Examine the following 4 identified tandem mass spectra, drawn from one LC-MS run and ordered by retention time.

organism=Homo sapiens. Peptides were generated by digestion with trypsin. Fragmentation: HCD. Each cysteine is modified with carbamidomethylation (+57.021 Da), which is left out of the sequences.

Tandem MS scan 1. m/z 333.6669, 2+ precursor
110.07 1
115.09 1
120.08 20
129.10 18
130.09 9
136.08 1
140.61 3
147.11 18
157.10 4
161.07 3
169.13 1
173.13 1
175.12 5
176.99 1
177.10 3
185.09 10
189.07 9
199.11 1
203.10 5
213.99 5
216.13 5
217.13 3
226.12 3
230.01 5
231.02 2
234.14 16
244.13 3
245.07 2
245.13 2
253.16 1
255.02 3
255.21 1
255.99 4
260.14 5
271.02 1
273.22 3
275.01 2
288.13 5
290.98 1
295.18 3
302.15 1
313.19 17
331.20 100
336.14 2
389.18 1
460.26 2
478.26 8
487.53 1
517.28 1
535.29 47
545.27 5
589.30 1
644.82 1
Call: MGFPSK - firm, 99%
Elemental formula: C30H47N7O8S
Monoisotopic mass: 665.3207 Da
Explained intensity: 78%
Organism: Homo sapiens
Order not shown by the fragments: none
Fragment ions: y3 at 331.20, y5 at 535.29, Imm-F at 120.08, y1-H2O at 129.10, y1 at 147.11, y3-H2O at 313.19, y2 at 234.14, internal-PS at 185.09, b2 at 189.07, y1-NH3 at 130.09, y4 at 478.26, y2-H2O at 216.13, internal-PS-CO at 157.10, internal-FP-CO at 217.13, a2 at 161.07, internal-FP at 245.13, b3 at 336.14, y4-H2O at 460.26, y5-H2O at 517.28, internal-GFPS at 389.18, internal-GFP at 302.15

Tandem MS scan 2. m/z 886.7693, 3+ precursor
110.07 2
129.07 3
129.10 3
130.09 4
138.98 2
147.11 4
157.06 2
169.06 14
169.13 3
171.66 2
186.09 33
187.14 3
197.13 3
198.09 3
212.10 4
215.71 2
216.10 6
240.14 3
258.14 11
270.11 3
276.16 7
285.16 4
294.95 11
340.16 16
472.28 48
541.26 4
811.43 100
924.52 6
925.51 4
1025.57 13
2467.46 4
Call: GQVSQETLSEEASSQATLPNQPVEK picked at isotope +1 - good, 90%
Elemental formula: C110H181N31O45
Monoisotopic mass: 2656.2828 Da
Explained intensity: 85%
Organism: Homo sapiens
Order not shown by the fragments: G1-Q2, S4-A16, P19-Q21, P22-V23
Fragment ions: y7 at 811.43, y4 at 472.28, b2 at 186.09, internal-PNQ at 340.16, b2-NH3 at 169.06, y9 at 1025.57, y2-H2O at 258.14, y2 at 276.16, internal-SQ at 216.10, y8 at 924.52, internal-PN at 212.10, y1-NH3 at 130.09, b3 at 285.16, y1 at 147.11, y1-H2O at 129.10, internal-PV-CO at 169.13, internal-PV at 197.13

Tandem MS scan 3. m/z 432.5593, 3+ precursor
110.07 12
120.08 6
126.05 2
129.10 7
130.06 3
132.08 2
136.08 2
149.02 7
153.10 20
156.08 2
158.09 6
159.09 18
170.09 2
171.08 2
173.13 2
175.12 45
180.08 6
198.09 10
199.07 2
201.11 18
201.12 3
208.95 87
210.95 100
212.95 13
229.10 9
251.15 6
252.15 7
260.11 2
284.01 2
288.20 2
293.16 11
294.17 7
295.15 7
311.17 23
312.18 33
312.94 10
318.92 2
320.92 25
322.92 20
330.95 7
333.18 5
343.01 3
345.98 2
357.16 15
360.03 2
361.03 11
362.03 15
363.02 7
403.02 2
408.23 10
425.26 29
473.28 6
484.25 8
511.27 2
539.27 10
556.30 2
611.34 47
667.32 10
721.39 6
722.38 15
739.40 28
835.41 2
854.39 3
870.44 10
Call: QSLPMQWLHR - firm, 99%
Elemental formula: C58H90N18O14S
Monoisotopic mass: 1294.6605 Da
Explained intensity: 49%
Organism: Homo sapiens
Order not shown by the fragments: Q1-L3
Fragment ions: y4 at 611.34, y1 at 175.12, y2 at 312.18, y3 at 425.26, y5 at 739.40, b3-H2O at 311.17, Imm-W at 159.09, internal-PM-CO at 201.11, internal-PMQ at 357.16, y5-NH3 at 722.38, Imm-H at 110.07, b5-H2O at 539.27, y6 at 870.44, b4-H2O at 408.23, b2-H2O at 198.09, b6-H2O at 667.32, internal-PM at 229.10, y7++ at 484.25, y2-H2O at 294.17, y2-NH3 at 295.15, internal-LH at 251.15, y1-NH3 at 158.09, b7-NH3 at 854.39, internal-SL at 201.12, internal-MQ at 260.11, internal-SL-CO at 173.13, b2-NH3 at 199.07

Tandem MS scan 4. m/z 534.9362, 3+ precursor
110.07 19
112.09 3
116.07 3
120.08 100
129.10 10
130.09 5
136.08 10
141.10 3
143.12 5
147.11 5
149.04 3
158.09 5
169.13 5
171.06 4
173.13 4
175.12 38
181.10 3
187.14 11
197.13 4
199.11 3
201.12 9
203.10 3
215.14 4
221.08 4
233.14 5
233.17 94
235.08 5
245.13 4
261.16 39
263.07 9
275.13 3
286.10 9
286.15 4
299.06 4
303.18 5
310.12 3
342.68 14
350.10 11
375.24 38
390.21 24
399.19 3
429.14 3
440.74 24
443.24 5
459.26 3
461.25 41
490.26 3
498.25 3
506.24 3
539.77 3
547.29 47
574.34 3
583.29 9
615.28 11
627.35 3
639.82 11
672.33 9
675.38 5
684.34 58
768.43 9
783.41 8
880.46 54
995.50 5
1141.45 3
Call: LFLSM[Oxidation]DPVHGDISR - firm, 99%
Elemental formula: C70H111N19O22S
Monoisotopic mass: 1601.7872 Da
Explained intensity: 73%
Organism: Homo sapiens
Order not shown by the fragments: L1-F2, S4-M5, I12-S13
Fragment ions: Imm-F at 120.08, a2 at 233.17, y6 at 684.34, y8 at 880.46, y5 at 547.29, b2 at 261.16, y3 at 375.24, y1 at 175.12, y8++ at 440.74, Imm-H at 110.07, y6++ at 342.68, y11++ at 615.28, internal-SM[Oxidation]D at 350.10, y11-CH4SO++ at 583.29, internal-LS at 201.12, internal-M[Oxidation]D at 263.07, y7 at 783.41, y1-NH3 at 158.09, y9 at 995.50, internal-PV-CO at 169.13, internal-SM[Oxidation] at 235.08, internal-LS-CO at 173.13, y2-NH3 at 245.13, internal-PV at 197.13, y4 at 490.26, Imm-R-NH3 at 112.09, y9++ at 498.25, internal-PVHGD at 506.24, internal-HGD at 310.12